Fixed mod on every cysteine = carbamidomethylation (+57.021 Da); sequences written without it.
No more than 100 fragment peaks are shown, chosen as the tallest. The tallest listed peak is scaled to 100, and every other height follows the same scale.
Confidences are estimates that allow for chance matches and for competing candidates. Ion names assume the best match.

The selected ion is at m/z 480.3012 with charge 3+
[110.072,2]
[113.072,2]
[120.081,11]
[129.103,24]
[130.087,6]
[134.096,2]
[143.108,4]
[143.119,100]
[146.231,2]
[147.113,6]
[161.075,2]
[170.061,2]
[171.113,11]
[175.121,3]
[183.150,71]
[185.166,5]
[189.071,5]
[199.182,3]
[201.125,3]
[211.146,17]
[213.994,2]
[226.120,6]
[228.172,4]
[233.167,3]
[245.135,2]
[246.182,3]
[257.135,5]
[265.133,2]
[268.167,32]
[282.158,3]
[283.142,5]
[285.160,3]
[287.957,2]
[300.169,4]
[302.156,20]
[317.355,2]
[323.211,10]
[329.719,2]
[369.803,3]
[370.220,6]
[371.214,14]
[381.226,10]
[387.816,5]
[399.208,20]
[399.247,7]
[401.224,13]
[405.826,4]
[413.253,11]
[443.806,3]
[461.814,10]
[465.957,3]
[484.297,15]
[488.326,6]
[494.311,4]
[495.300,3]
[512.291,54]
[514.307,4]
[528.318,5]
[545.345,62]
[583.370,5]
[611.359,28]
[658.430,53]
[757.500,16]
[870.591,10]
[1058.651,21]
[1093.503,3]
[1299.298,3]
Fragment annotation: 129.103 (y(1)-18), 130.087 (y(1)-17), 143.119 (a(2)), 147.113 (y(1)), 161.075 (int(GM-28)), 171.113 (b(2)), 183.150 (int(IP-28)), 189.071 (int(GM)), 211.146 (int(IP)), 228.172 (y(2)-18), 245.135 (int(ML)), 246.182 (y(2)), 268.167 (b(3)), 285.160 (int(LGN)), 300.169 (int(GNK)), 302.156 (int(IGM)), 329.719 (y(6)^2), 399.208 (int(PIGM)), 401.224 (int(GMLV)), 413.253 (int(LGNK)), 488.326 (y(4)), 512.291 (int(PIGML)), 528.318 (y(5)-17), 545.345 (y(5)), 658.430 (y(6)), 757.500 (y(7)), 870.591 (y(8)), 1058.651 (y(10))
ID: GIPIGMLVLGNKVK (prob. 99%)
Mods: none
Chemical formula: C66H119N17O16S
Precursor error: +5.3 ppm
Explained intensity: 73%
Protein match: E3 ubiquitin-protein ligase MYCBP2 (MYCBP2, O75592)
Protein positions: 2611-2624
Protein's organism: Homo sapiens
Order not shown by the fragments: G1-I2, G5-M6, N11-K12

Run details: Sample origin: Homo sapiens. Enzyme used for proteolysis: trypsin. Peptides were fragmented with HCD.